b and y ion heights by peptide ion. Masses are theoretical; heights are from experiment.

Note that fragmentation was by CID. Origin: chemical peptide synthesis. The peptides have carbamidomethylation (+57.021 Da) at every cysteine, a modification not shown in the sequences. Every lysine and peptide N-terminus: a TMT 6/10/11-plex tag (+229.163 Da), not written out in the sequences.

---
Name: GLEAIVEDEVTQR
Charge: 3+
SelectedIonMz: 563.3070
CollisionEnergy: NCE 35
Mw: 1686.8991
MZ: [175.119, 303.178, 316.672, 374.185, 400.276, 404.225, 438.707, 488.241, 503.294, 529.318, 544.783, 580.301, 600.355, 632.336, 644.823, 701.365, 713.440, 747.363, 812.508, 876.406, 941.551, 975.474, 1056.578, 1185.620, 1284.688]
RelativeIntensity: [0.12, 0.41, 0.01, 0.13, 0.05, 1.00, 0.21, 0.50, 0.43, 0.17, 0.85, 0.02, 0.34, 0.21, 0.10, 0.07, 0.99, 0.55, 0.44, 0.49, 0.13, 0.12, 0.04, 0.06, 0.01]
label: ["y1", "y2", "y5++", "y6++", "b2", "y3", "y7++", "y8++", "y4", "b3", "y9++", "y10++", "b4", "y5", "y11++", "y12++", "b5", "y6", "b6", "y7", "b7", "y8", "b8", "b9", "b10"]

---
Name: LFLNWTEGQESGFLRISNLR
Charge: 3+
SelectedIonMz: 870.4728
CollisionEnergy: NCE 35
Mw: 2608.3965
MZ: [343.254, 402.246, 489.278, 490.323, 509.811, 538.322, 581.838, 602.362, 603.407, 646.359, 710.389, 717.450, 738.900, 758.463, 803.421, 853.945, 903.529, 946.984, 1004.577, 1060.548, 1061.070, 1075.637, 1104.586, 1133.619, 1161.608, 1162.669, 1190.641, 1218.150, 1318.699, 1447.742, 1476.792]
RelativeIntensity: [0.33, 0.04, 0.15, 0.37, 0.04, 0.07, 0.70, 0.33, 0.33, 0.07, 0.07, 0.56, 0.74, 0.11, 0.11, 0.37, 0.26, 0.59, 1.00, 0.63, 0.22, 0.07, 0.11, 1.00, 0.44, 0.19, 0.56, 0.70, 0.11, 0.15, 0.04]
label: ["b1", "y3", "y4", "b2", "y8++", "y9++", "y10++", "y5", "b3", "y11++", "y12++", "b4", "y13++", "y6", "y14++", "y15++", "b5", "y16++", "b6", "y18++", "b16++", "y9", "b17++", "b7", "b18++", "y10", "b8", "b19++", "b9", "b10", "y13"]

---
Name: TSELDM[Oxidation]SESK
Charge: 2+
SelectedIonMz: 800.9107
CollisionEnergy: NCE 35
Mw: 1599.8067
MZ: [331.218, 376.276, 418.250, 463.308, 471.226, 547.292, 592.350, 660.377, 679.382, 775.404, 826.418, 922.439, 941.445, 1009.471, 1054.529, 1138.514, 1183.571, 1225.546, 1270.603]
RelativeIntensity: [0.07, 0.08, 0.05, 0.31, 0.01, 0.24, 0.07, 0.14, 0.12, 1.00, 0.41, 0.05, 0.09, 0.03, 0.12, 0.14, 0.02, 0.03, 0.09]
label: ["b1", "y1", "b2", "y2", "y6++", "b3", "y3", "b4", "y4", "b5", "y5", "b6", "y6", "b7", "y7", "b8", "y8", "b9", "y9"]

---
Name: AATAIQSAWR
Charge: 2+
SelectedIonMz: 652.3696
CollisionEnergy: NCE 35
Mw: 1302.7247
MZ: [301.207, 361.198, 372.244, 416.227, 432.235, 473.292, 502.270, 519.267, 544.329, 647.326, 657.413, 760.410, 785.472, 831.447, 872.504, 932.495, 943.541, 1003.532, 1129.620]
RelativeIntensity: [0.55, 0.08, 0.39, 0.01, 0.11, 0.40, 0.08, 0.22, 1.00, 0.12, 0.39, 0.39, 0.49, 0.40, 0.27, 0.70, 0.80, 0.92, 0.28]
label: ["b1", "y2", "b2", "y7++", "y3", "b3", "y9++", "y4", "b4", "y5", "b5", "y6", "b6", "y7", "b7", "y8", "b8", "y9", "b9"]

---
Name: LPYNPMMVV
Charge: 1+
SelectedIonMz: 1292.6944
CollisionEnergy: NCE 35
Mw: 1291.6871
MZ: [576.288, 603.370, 690.331, 717.413, 814.466, 945.507, 950.447, 1076.547, 1175.615]
RelativeIntensity: [0.06, 0.10, 0.02, 0.45, 0.03, 0.22, 0.24, 0.67, 1.00]
label: ["y5", "b3", "y6", "b4", "b5", "b6", "y8", "b7", "b8"]